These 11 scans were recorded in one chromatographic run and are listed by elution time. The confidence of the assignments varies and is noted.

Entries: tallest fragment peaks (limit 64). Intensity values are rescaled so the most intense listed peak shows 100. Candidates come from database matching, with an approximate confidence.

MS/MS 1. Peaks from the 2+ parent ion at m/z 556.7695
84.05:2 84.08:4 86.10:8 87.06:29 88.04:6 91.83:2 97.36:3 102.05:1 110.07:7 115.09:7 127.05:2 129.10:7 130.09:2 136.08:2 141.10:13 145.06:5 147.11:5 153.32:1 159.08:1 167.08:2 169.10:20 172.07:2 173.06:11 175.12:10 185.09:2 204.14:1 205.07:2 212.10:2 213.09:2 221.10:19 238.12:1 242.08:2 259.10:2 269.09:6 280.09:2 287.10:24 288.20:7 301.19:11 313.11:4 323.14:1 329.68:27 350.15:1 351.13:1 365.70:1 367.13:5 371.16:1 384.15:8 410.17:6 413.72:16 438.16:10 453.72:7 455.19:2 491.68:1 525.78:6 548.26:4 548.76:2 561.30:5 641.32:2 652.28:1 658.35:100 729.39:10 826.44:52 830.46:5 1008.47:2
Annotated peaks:
- 175.12: y1
- 288.20: y2
- 561.30: y5
- 658.35: y6
- 329.68: y6 2+
- 729.39: y7
- 826.44: y8
- 413.72: y8 2+
- 173.06: b2
- 287.10: b3
- 384.15: b4
- 455.19: b5
- 641.32: y6-NH3
- 269.09: b3-H2O
- 367.13: b4-NH3
- 438.16: b5-NH3
- 88.04: a1
- 145.06: a2
- 259.10: a3
- 548.26: precursor-NH3 2+
- 141.10: PA-CO internal
- 169.10: PA internal
- 172.07: GN internal
- 212.10: NP internal
- 371.16: PGSE internal
- 84.05: Imm-E-H2O
- 86.10: Imm-L/I
- 87.06: Imm-N
- 102.05: Imm-E
First choice: N(+0.98)GNPAPGSELR [very likely] / NGN(+0.98)PAPGSELR [long shot]
The doubt is over which residue is modified.
Calculated monoisotopic mass: 1111.5258 Da
Cleavages seen: 7 of 10
Protein: Cation/acetate symporter ActP (Pden_4211, A1B9T1)
Protein positions: 413-423

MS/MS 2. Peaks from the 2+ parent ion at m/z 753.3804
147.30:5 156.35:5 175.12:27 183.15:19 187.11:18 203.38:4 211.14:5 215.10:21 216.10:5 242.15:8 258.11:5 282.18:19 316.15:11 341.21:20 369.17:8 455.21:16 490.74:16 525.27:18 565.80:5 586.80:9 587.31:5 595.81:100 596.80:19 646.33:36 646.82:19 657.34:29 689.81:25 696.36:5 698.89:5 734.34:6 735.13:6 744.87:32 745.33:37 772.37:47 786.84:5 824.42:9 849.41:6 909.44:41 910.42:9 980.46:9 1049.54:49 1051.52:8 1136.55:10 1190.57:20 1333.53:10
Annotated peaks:
- 341.21: y3
- 657.34: y6
- 772.37: y7
- 909.44: y8
- 455.21: y8 2+
- 980.46: y9
- 490.74: y9 2+
- 595.81: y11 2+
- 646.33: y12 2+
- 215.10: b2
- 316.15: b3
- 849.41: b8
- 587.31: y11-NH3 2+
- 187.11: a2
- 744.87: precursor-NH3 2+
- 183.15: PI-CO internal
- 211.14: PI internal
- 282.18: PIA internal
First choice: DVTPIAHN[+0.9840]GCRPPK [very likely]
Protein: Small ribosomal subunit protein uS11 (rpsK, A1B051)
Protein positions: 112-125

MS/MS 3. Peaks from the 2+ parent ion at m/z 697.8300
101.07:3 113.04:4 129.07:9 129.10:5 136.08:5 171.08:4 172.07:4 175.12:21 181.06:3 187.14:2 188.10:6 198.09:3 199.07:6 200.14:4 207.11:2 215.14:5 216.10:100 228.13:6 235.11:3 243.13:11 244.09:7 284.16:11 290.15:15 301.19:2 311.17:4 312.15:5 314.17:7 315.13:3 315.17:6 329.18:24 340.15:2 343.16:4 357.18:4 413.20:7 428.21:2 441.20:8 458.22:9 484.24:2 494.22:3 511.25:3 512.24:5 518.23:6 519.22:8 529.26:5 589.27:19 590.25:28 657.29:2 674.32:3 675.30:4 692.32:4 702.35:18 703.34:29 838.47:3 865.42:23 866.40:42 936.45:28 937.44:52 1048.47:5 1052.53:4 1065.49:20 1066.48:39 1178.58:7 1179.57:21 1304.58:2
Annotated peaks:
- 175.12: y1
- 290.15: y2
- 519.22: y4
- 590.25: y5
- 703.34: y6
- 866.40: y7
- 937.44: y8
- 1066.48: y9
- 1179.57: y10
- 216.10: b2
- 329.18: b3
- 458.22: b4
- 529.26: b5
- 692.32: b6
- 1048.47: y9-H2O
- 198.09: b2-H2O
- 199.07: b2-NH3
- 311.17: b3-H2O
- 312.15: b3-NH3
- 441.20: b4-NH3
- 511.25: b5-H2O
- 512.24: b5-NH3
- 674.32: b6-H2O
- 675.30: b6-NH3
- 188.10: a2
- 301.19: a3
- 200.14: NL-CO internal
- 207.11: AY-CO internal
- 215.14: LE-CO internal
- 228.13: NL internal
- 235.11: AY internal
- 243.13: LE internal
- 314.17: LEA internal
- 357.18: NLE internal
- 136.08: Imm-Y
First choice: TNLEAYIANN(+0.98)DR [very likely] / TNLEAYIAN(+0.98)NDR [long shot]
The doubt is over which residue is modified.
Calculated monoisotopic mass: 1393.6474 Da
Cleavages seen: 9 of 11
Protein: Outer membrane porin (Pden_2763, A1B5Q3)
Protein positions: 318-329

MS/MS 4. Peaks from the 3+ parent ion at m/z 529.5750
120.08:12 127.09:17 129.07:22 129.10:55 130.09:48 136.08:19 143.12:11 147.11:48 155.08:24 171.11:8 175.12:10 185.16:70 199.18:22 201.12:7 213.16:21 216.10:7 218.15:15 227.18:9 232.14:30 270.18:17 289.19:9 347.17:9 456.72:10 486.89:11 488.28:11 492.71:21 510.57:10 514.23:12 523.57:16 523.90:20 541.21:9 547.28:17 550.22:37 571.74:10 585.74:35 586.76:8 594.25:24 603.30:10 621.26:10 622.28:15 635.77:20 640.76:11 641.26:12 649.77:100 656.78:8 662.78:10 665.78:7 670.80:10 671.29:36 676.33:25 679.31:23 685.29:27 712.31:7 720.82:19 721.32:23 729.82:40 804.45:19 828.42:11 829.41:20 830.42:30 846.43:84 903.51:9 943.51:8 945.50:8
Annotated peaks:
- 147.11: y1
- 218.15: y2
- 289.19: y3
- 488.28: y5
- 603.30: y6
- 586.76: y11 2+
- 622.28: y12 2+
- 679.31: y13 2+
- 729.82: y14 2+
- 486.89: y14 3+
- 510.57: y15 3+
- 129.07: b2
- 129.10: y1-H2O
- 130.09: y1-NH3
- 201.12: y2-NH3
- 670.80: y13-NH3 2+
- 720.82: y14-H2O 2+
- 721.32: y14-NH3 2+
- 523.57: precursor-H2O 3+
- 523.90: precursor-NH3 3+
- 120.08: Imm-F
First choice: GATNAVFGLDDAQAAK + a calcium ion in place of two protons (+37.947 Da) (site open) [very likely]
Protein: beta-hydroxyaspartate dehydratase (bhcB, A1B8Z2)
Protein positions: 56-71

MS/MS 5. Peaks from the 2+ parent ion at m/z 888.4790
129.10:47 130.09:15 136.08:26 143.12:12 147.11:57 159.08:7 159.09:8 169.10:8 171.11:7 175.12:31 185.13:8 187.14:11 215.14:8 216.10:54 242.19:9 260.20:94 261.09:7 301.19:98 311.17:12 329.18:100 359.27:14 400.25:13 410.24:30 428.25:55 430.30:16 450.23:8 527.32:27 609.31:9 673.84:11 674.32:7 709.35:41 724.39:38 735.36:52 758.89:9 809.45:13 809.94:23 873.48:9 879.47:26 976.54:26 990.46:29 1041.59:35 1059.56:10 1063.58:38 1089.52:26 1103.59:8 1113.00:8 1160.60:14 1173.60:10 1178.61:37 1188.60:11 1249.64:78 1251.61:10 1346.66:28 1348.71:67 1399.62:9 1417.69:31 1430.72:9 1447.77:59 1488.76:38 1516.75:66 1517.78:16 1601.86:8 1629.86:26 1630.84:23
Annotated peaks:
- 147.11: y1
- 260.20: y2
- 359.27: y3
- 430.30: y4
- 1041.59: y11
- 1178.61: y12
- 1249.64: y13
- 1348.71: y14
- 1447.77: y15
- 724.39: y15 2+
- 809.45: y17 2+
- 159.08: b2
- 216.10: b3
- 329.18: b4
- 428.25: b5
- 527.32: b6
- 735.36: b8
- 1160.60: b13
- 1346.66: b15
- 1417.69: b16
- 1516.75: b17
- 1629.86: b18
- 129.10: y1-H2O
- 130.09: y1-NH3
- 242.19: y2-H2O
- 311.17: b4-H2O
- 410.24: b5-H2O
- 301.19: a4
- 400.25: a5
- 1488.76: a17
- 1601.86: a18
- 879.47: precursor-H2O 2+
- 143.12: GI-CO internal
- 169.10: PA internal
- 171.11: GI internal
- 809.94: y17 2+ isotope
First choice: SAGIVVADSPAGLGEAVLK and a sodium ion in place of a proton (+21.982 Da), position not fixed by the fragments [very likely]
Protein: Succinate--CoA ligase [ADP-forming] subunit alpha (sucD, A1AZH6)
Protein positions: 272-290

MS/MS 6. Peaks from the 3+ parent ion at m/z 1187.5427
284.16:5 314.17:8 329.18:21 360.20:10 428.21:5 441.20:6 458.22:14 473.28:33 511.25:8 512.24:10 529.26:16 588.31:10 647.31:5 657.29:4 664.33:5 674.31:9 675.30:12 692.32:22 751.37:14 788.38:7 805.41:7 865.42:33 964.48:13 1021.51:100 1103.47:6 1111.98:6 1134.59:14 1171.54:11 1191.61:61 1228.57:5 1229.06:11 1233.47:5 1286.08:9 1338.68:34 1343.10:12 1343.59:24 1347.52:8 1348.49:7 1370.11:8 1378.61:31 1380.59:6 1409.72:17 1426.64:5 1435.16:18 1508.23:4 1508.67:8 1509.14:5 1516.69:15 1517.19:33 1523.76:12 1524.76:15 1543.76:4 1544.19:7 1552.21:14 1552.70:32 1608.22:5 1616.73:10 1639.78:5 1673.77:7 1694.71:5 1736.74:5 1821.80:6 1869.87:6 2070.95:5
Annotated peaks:
- 360.20: y4
- 473.28: y5
- 588.31: y6
- 751.37: y7
- 865.42: y8
- 964.48: y9
- 1021.51: y10
- 511.25: y10 2+
- 1134.59: y11
- 1191.61: y12
- 1338.68: y13
- 1409.72: y14
- 1523.76: y15
- 2070.95: y20
- 1171.54: y22 2+
- 1229.06: y23 2+
- 1286.08: y24 2+
- 1343.10: y25 2+
- 1378.61: y26 2+
- 1435.16: y27 2+
- 1516.69: y28 2+
- 1552.21: y29 2+
- 1616.73: y30 2+
- 329.18: b3
- 458.22: b4
- 529.26: b5
- 692.32: b6
- 805.41: b7
- 1821.80: b16
- 1111.98: b20 2+
- 1370.11: y26-NH3 2+
- 1426.64: y27-NH3 2+
- 1608.22: y30-NH3 2+
- 441.20: b4-NH3
- 512.24: b5-NH3
- 674.31: b6-H2O
- 675.30: b6-NH3
- 788.38: b7-NH3
- 1103.47: b20-NH3 2+
- 664.33: a6
- 314.17: LEA internal
- 428.21: NLEA internal
- 1343.59: y25 2+ isotope
- 1517.19: y28 2+ isotope
- 1524.76: y15 isotope
- 1552.70: y29 2+ isotope
First choice: TNLEAYIANNDRDSN(+0.98)ETDNAFGIGVNYDLGGAR [toss-up] / TNLEAYIANNDRDSNETDN(+0.98)AFGIGVNYDLGGAR [long shot] / TNLEAYIANN(+0.98)DRDSNETDNAFGIGVNYDLGGAR [long shot]
The doubt is over which residue is modified.
Protein: Outer membrane porin (Pden_2763, A1B5Q3)
Protein positions: 318-350

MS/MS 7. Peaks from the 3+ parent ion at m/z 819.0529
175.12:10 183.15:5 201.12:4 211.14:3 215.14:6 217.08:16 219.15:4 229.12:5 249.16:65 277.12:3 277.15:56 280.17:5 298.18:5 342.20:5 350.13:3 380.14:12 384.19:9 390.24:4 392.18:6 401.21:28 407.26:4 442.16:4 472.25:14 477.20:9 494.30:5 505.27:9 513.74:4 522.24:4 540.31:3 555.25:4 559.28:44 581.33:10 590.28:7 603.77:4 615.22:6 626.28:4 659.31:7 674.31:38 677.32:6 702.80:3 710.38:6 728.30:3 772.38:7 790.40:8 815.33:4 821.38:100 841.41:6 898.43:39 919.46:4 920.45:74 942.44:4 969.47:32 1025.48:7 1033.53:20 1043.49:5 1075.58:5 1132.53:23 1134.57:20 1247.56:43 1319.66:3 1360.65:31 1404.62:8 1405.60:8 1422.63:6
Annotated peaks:
- 175.12: y1
- 401.21: y3
- 472.25: y4
- 559.28: y5
- 674.31: y6
- 821.38: y7
- 920.45: y8
- 1033.53: y9
- 1134.57: y10
- 1319.66: y12
- 217.08: b2
- 380.14: b3
- 477.20: b4
- 590.28: b5
- 677.32: b6
- 790.40: b7
- 1422.63: b13
- 384.19: y3-NH3
- 659.31: b6-H2O
- 772.38: b7-H2O
- 1404.62: b13-H2O
- 1405.60: b13-NH3
- 183.15: PL-CO internal
- 201.12: LS internal
- 211.14: PL internal
- 215.14: TL internal
- 280.17: PLS-H2O internal
- 298.18: PLS internal
- 350.13: FDS internal
- 540.31: PLSIE internal
First choice: TDYPLSIENCGQTLVFDSAPER [very likely]
Protein: Periplasmic binding protein (Pden_2980, A1B6B9)
Protein positions: 23-44

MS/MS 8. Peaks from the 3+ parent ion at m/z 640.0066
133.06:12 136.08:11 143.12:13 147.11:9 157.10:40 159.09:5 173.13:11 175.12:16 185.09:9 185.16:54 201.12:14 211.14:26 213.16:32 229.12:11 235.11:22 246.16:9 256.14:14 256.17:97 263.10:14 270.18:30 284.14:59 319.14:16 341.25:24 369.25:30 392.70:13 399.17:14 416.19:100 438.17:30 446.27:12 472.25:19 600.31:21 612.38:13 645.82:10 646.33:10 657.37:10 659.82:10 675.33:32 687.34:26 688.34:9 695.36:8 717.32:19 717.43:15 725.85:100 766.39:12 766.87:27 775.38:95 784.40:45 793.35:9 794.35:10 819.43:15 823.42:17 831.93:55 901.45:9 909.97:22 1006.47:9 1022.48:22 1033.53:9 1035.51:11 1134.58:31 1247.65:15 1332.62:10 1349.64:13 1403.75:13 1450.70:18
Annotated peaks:
- 133.06: y1
- 319.14: y2
- 416.19: y3
- 657.37: y5
- 1022.48: y8
- 1349.64: y12
- 675.33: y12 2+
- 1450.70: y13
- 725.85: y13 2+
- 775.38: y14 2+
- 831.93: y15 2+
- 909.97: y17 2+
- 157.10: b2
- 256.17: b3
- 369.25: b4
- 1033.53: b11
- 695.36: b14 2+
- 399.17: y3-NH3
- 1332.62: y12-NH3
- 766.39: y14-H2O 2+
- 766.87: y14-NH3 2+
- 823.42: y15-NH3 2+
- 901.45: y17-NH3 2+
- 341.25: a4
- 173.13: VT-CO internal
- 185.16: VI-CO internal
- 201.12: VT internal
- 211.14: LP internal
- 213.16: VI internal
- 229.12: LD internal
- 256.14: PW-CO internal
- 270.18: GVI internal
- 284.14: PW internal
- 159.09: Imm-W
First choice: VGVIVTGGNVDLDKLPWN with a sodium ion in place of a proton (+21.982 Da) (unlocalised) [very likely]
Protein: beta-hydroxyaspartate dehydratase (bhcB, A1B8Z2)
Protein positions: 298-315

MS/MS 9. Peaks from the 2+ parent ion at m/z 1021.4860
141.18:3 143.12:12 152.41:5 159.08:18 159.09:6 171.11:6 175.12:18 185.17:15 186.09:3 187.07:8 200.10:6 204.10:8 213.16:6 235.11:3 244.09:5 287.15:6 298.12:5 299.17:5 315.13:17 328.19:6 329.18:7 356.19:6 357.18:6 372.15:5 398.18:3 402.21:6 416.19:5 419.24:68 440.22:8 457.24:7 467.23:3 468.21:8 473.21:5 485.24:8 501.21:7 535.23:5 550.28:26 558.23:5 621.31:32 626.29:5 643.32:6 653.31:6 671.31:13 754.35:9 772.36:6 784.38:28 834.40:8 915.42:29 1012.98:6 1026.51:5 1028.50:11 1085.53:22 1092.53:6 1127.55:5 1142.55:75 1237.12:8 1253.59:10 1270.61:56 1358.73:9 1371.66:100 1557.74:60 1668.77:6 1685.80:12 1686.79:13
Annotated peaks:
- 175.12: y1
- 419.24: y3
- 550.28: y4
- 621.31: y5
- 784.38: y6
- 915.42: y7
- 1028.50: y8
- 1085.53: y9
- 1142.55: y10
- 1270.61: y11
- 1371.66: y12
- 1557.74: y13
- 1685.80: y14
- 171.11: b2
- 357.18: b4
- 485.24: b5
- 671.31: b6
- 772.36: b7
- 1127.55: b11
- 402.21: y3-NH3
- 1253.59: y11-NH3
- 1668.77: y14-NH3
- 834.40: y14-H2O 2+
- 467.23: b5-H2O
- 468.21: b5-NH3
- 653.31: b6-H2O
- 754.35: b7-H2O
- 143.12: a2
- 329.18: a4
- 457.24: a5
- 643.32: a6
- 1012.98: precursor-NH3 2+
- 159.08: N(+0.98)A-CO internal
- 186.09: QG internal
- 187.07: N(+0.98)A internal
- 200.10: AQ internal
- 235.11: YA internal
- 356.19: QGGL internal
- 416.19: QWT internal
- 473.21: WTQG internal
- 501.21: N(+0.98)AQW internal
- 159.09: Imm-W
- 1686.79: y14 isotope
First choice: GLN(+0.98)AQWTQGGLMYAMPFR [near certain]
Calculated monoisotopic mass: 2040.9550 Da
Cleavages seen: 14 of 17
Protein: L-aspartate-binding protein / L-glutamate-binding protein / L-glutamine-binding protein / L-asparagine-binding protein (Pden_0793, A1B061)
Protein positions: 324-341

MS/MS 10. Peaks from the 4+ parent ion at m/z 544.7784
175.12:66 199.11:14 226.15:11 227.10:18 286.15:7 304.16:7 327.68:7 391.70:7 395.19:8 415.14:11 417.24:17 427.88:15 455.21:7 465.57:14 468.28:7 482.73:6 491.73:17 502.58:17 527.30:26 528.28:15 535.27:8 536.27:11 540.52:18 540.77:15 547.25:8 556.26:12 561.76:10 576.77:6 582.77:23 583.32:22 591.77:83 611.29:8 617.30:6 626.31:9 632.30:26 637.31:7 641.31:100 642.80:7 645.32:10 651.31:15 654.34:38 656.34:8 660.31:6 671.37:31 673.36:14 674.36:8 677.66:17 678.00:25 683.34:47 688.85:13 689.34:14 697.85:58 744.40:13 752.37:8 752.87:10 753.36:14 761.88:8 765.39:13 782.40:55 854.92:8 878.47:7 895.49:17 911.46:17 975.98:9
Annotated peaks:
- 175.12: y1
- 304.16: y2
- 417.24: y3
- 673.36: y5
- 744.40: y6
- 556.26: y9 2+
- 591.77: y10 2+
- 641.31: y11 2+
- 697.85: y12 2+
- 761.88: y13 2+
- 854.92: y15 2+
- 911.46: y16 2+
- 975.98: y17 2+
- 226.15: b2
- 468.28: b4
- 654.34: b6
- 327.68: b6 2+
- 782.40: b7
- 391.70: b7 2+
- 895.49: b8
- 660.31: b12 2+
- 752.37: b14 2+
- 286.15: y2-H2O
- 527.30: y4-H2O
- 528.28: y4-NH3
- 656.34: y5-NH3
- 547.25: y9-H2O 2+
- 582.77: y10-H2O 2+
- 632.30: y11-H2O 2+
- 688.85: y12-H2O 2+
- 689.34: y12-NH3 2+
- 752.87: y13-H2O 2+
- 753.36: y13-NH3 2+
- 637.31: b6-NH3
- 878.47: b8-NH3
- 651.31: b12-H2O 2+
- 540.52: precursor-NH3 4+
- 199.11: PE-CO internal
- 227.10: PE internal
- 455.21: PELD internal
- 540.77: precursor-NH3 4+ isotope
First choice: KPELDAQLVAESIAQQLER + a calcium ion in place of two protons (+37.947 Da) (site open) [very likely]
Protein: Small ribosomal subunit protein uS3 (rpsC, A1B033)
Protein positions: 108-126

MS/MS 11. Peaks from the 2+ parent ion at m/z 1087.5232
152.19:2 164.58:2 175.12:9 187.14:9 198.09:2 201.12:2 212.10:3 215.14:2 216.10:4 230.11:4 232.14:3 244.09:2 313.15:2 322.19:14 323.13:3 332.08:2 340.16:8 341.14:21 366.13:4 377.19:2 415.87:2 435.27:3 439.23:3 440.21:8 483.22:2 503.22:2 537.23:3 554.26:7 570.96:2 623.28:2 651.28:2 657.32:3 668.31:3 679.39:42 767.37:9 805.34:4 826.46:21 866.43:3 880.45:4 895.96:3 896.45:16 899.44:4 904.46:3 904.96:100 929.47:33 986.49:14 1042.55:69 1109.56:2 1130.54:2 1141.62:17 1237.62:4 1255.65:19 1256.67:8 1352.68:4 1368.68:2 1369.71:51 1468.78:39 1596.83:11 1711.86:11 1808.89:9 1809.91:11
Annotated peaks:
- 175.12: y1
- 322.19: y2
- 435.27: y3
- 679.39: y5
- 826.46: y6
- 929.47: y7
- 1042.55: y8
- 1141.62: y9
- 1369.71: y11
- 1468.78: y12
- 1596.83: y13
- 1711.86: y14
- 904.96: y15 2+
- 986.49: y16 2+
- 366.13: b3
- 805.34: b7
- 1352.68: y11-NH3
- 896.45: y15-NH3 2+
- 216.10: N[+0.9840]Q-CO internal
- 244.09: N[+0.9840]Q internal
- 341.14: PN[+0.9840]Q internal
- 440.21: PN[+0.9840]QV internal
- 554.26: PN[+0.9840]QVN internal
First choice: SDYPN[+0.9840]QVNNVLCFPFIFR [very likely]
Protein: Malate dehydrogenase (Oxaloacetate-decarboxylating) (NADP(+))., Phosphate acetyltransferase (Pden_2224, A1B472)
Protein positions: 315-332

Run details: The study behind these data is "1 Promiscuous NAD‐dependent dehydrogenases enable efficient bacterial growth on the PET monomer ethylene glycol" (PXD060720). Sampled organism(s): Paracoccus denitrificans SD1. Experimental condition: material: cells. The protease used was trypsin. Setup: Orbitrap Exploris 480, HCD.